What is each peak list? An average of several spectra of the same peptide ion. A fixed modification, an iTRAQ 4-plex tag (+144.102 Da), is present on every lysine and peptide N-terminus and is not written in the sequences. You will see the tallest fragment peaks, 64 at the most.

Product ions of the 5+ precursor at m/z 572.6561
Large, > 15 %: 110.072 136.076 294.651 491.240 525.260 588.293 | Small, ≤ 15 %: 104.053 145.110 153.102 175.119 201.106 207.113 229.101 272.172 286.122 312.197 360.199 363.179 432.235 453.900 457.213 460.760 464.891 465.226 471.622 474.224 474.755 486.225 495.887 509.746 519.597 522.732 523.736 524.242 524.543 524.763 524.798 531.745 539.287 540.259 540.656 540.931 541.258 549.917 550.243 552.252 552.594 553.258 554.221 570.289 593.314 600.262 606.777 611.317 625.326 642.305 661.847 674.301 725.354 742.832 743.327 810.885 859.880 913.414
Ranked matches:
1) RRPS(ph)MGHPGM(ox)HYAPMGMHPMGQR, 60%
2) RRPS(ph)M(ox)GHPGMHYAPMGMHPMGQR, 40%
The fragments leave the site open.
Source protein: Pre-mRNA-processing factor 40 homolog A (Prpf40a, Q9R1C7)
Organism: Mus musculus
Ion assignments (first sequence): 104.053 -> Imm-M | 110.072 -> Imm-H | 136.076 -> Imm-Y | 145.110 -> tag ion | 175.119 -> y1 | 201.106 -> int(PM-CO) | 229.101 -> int(PM) | 286.122 -> int(PMG) | 294.651 -> y5^2 | 312.197 -> b4-H3PO4^2 | 360.199 -> y3 | 363.179 -> y6^2 | 457.213 -> y8^2 | 474.755 -> b7-H3PO4^2 | 491.240 -> y4 | 522.732 -> y9^2 | 549.917 -> b12^3 | 550.243 -> b12^3 13C | 554.221 -> int(PMGMH) | 588.293 -> y5 | 606.777 -> y11^2 | 674.301 -> b10^2 | 725.354 -> y6 | 742.832 -> b11^2 | 743.327 -> b11^2 13C | 810.885 -> b13-H3PO4^2 | 859.880 -> b13^2 | 913.414 -> y8

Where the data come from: Organism: Mus musculus. Fragmentation: HCD.